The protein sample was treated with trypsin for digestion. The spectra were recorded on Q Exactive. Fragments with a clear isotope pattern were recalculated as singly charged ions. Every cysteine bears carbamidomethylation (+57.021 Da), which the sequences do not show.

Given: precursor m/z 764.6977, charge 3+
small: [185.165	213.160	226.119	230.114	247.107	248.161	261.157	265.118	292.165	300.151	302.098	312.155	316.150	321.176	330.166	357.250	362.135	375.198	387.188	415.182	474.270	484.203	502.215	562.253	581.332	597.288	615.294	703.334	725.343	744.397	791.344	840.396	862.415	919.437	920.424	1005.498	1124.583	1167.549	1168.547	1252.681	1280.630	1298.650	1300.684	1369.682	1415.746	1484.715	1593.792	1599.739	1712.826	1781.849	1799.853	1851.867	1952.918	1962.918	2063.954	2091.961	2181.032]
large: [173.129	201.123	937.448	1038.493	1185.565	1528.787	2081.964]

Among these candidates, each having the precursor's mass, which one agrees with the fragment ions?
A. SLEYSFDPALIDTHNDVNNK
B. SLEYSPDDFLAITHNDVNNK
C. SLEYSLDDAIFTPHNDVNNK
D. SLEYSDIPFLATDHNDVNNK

The answer is C, SLEYSLDDAIFTPHNDVNNK. The b and y ions that match come to 11 for A, 11 for B, 18 for C and 12 for D.

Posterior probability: 0.99
Labelled peaks: 173.129 a2, 937.448 y8, 1185.565 y10, 201.123 b2, 1038.493 y9, 330.166 b3, 840.396 y7, 1298.650 y11, 1599.739 y14, 1799.853 y16, 1962.918 y17, 1369.682 y12, 415.182 int. LDDA, 1484.715 y13, 302.098 int. DDA, 1168.547 y10-NH3, 703.334 y6, 1712.826 y15, 562.253 b5-H2O, 261.157 y2, 920.424 y8-NH3, 375.198 y3, 1781.849 y16-H2O, 1167.549 y10-H2O, 474.270 y4, 2091.961 y18, 1280.630 y11-H2O, 312.155 b3-H2O, 316.150 int. SLD, 919.437 y8-H2O